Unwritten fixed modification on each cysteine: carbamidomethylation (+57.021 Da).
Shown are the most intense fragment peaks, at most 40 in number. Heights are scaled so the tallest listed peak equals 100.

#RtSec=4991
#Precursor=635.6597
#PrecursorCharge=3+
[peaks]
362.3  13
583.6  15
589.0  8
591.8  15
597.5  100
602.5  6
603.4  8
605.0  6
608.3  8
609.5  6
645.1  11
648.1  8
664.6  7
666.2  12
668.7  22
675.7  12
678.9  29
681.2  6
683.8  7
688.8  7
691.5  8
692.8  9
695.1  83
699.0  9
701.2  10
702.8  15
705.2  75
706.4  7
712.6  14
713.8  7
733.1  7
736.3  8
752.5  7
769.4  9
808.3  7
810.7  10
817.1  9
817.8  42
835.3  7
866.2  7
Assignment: DRPIEESLLEFRNMR - 90%
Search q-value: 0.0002
Residues whose order the peaks leave open: S7-E10, F11-M14
Peak labels: 597.5 (y14 3+), 705.2 (y5-H2O), 817.8 (y13 2+), 591.8 (b10 2+), 583.6 (y9 2+), 712.6 (y11 2+), 769.4 (y12 2+), 648.1 (y10 2+), 866.2 (b14 2+), 835.3 (y6-NH3)

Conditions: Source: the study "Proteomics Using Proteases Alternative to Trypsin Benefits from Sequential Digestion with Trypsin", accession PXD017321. The biological material was derived from Schizosaccharomyces pombe OY26. Sample details: strain: oy26; material: whole cell lysate; extract: in-gel digest with AspN. Digestion enzyme: Asp-N. The spectra come from LTQ Orbitrap Elite, and fragmentation was by CID. MS2 resolution: low (0.5 m/z tolerance).